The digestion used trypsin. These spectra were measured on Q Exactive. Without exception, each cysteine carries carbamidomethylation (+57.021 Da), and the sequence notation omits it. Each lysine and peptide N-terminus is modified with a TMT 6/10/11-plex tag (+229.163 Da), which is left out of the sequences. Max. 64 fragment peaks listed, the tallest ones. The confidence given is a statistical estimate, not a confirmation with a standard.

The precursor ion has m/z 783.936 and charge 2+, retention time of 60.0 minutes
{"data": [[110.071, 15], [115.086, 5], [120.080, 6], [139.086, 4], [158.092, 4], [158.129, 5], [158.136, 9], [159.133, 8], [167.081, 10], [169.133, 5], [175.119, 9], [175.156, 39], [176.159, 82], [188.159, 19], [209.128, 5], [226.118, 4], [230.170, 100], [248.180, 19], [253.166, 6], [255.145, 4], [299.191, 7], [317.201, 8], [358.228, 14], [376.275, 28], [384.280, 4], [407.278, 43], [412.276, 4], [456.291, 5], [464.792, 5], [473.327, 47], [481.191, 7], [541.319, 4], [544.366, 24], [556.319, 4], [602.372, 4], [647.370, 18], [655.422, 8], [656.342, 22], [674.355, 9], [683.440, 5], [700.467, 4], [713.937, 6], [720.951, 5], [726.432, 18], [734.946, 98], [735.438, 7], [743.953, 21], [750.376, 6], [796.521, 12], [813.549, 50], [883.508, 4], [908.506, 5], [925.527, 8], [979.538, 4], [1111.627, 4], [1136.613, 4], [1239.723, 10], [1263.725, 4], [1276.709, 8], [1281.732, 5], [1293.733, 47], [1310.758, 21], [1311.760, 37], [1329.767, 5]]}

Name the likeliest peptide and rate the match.
S[Phospho]LEDLRAPK
Probability correct: 0.99
Lower-ranked matches: nothing close

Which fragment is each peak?
376.275 -> y1 | 473.327 -> y2 | 544.366 -> y3 | 700.467 -> y4 | 813.549 -> y5 | 407.278 -> y5++ | 464.792 -> y6++ | 683.440 -> y4-NH3 | 796.521 -> y5-NH3 | 412.276 -> b2-H3PO4 | 541.319 -> b3-H3PO4 | 656.342 -> b4-H3PO4 | 925.527 -> b6-H3PO4 | 734.946 -> parent-H3PO4++ | 230.170 -> tag ion

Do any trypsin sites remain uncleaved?
Yes, 1; the enzyme did not cut after R6.

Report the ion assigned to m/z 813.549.
Identity of m/z 813.549: y5 - the last 5 residues (LRAPK), charge 1+.

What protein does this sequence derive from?
DENN domain-containing protein 1A (DENND1A, Q8TEH3), residues 592 to 600.